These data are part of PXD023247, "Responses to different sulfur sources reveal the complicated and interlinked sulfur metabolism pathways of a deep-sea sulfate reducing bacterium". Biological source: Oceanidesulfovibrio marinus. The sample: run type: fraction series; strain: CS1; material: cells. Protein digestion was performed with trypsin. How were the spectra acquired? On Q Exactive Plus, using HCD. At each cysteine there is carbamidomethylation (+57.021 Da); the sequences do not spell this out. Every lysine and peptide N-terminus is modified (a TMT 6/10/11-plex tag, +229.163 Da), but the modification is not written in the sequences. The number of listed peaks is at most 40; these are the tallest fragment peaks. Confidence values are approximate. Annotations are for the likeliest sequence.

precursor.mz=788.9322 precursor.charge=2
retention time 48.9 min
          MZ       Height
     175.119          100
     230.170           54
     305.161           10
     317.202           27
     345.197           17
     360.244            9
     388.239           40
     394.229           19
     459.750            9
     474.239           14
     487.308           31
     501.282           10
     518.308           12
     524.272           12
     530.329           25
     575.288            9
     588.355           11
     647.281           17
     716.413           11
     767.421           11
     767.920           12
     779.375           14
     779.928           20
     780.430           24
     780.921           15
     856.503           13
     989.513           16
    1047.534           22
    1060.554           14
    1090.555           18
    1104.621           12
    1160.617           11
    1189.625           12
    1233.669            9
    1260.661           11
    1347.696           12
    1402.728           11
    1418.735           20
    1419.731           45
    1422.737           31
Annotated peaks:
mz,ion
175.119,y1
230.170,whole tag
317.202,b1
360.244,a2
388.239,b2
487.308,b3
530.329,y4
588.355,b4
716.413,b5
779.928,p-H2O++
780.430,p-H2O++ M+1
989.513,y8
1047.534,b8
1090.555,y9
1160.617,b9
1189.625,y10
1260.661,y11
Top hit: SAVTQAMELLER, 0.99
Calculated mass: 1575.8493 Da | Intensity explained: 56% | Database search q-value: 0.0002 | Protein match: Amino acid ABC transporter ATP-binding protein (DQK91_12570, A0A6P1ZG54) | Protein positions: 114-125 | Protein's organism: Oceanidesulfovibrio marinus | Observed mass: 1575.850 Da | Order not fixed by the main ion series: A6-E8, L10-E11
Further peaks fit a co-eluting peptide: DETFGPLAPVFR, charge 2, m/z 789.43; its peaks: b2 474.239, y4 518.308, b3 575.288, b5 779.375, y8 856.503, b8 1060.554, y10 1104.621, y11 1233.669